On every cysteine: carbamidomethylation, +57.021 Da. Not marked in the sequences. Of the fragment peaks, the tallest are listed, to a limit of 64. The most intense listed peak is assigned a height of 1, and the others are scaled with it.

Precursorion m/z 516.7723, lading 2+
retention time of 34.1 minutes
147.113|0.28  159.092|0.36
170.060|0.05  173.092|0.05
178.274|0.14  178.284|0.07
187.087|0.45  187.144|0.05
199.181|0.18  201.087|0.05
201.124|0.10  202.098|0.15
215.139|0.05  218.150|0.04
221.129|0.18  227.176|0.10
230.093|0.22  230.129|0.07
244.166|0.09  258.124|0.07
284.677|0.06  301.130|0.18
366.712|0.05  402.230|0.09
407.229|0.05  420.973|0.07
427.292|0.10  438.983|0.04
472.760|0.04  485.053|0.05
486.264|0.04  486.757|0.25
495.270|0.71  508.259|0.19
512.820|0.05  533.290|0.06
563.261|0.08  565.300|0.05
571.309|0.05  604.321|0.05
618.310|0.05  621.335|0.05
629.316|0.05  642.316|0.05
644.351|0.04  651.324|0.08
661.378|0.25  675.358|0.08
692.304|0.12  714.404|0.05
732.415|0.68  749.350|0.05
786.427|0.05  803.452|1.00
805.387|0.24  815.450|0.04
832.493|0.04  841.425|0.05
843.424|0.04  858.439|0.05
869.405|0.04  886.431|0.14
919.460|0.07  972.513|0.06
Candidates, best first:
#1 [Carbamyl]-WAATRWAK, 0.90
Mods: carbamylation on the N-terminus | Error: -0.0 ppm | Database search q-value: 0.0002 | Residues whose order the peaks leave open: T4-R5
Ions assigned: 147.11 y_1 | 218.15 y_2 | 661.38 y_5 | 732.42 y_6 | 366.71 y_6++ | 803.45 y_7 | 402.23 y_7++ | 230.09 b_1 | 301.13 b_2 | 629.32 b_5 | 886.43 b_7 | 201.12 y_2-NH3 | 644.35 y_5-NH3 | 714.40 y_6-H2O | 786.43 y_7-NH3 | 869.41 b_7-NH3 | 202.10 a_1 | 858.44 a_7 | 508.26 precursor-NH3++ | 173.09 int(AT) | 230.13 int(WA-CO) | 258.12 int(WA) | 159.09 Imm-W

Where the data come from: Species listed for the study: Homo sapiens and Mus musculus. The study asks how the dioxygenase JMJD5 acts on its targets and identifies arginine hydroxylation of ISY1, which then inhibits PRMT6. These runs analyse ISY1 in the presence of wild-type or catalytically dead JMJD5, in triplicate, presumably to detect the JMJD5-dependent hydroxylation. The sample: genotype: JMJD5 wild type. The proteins were cleaved with trypsin. Data were collected with HCD fragmentation on Orbitrap Fusion Lumos.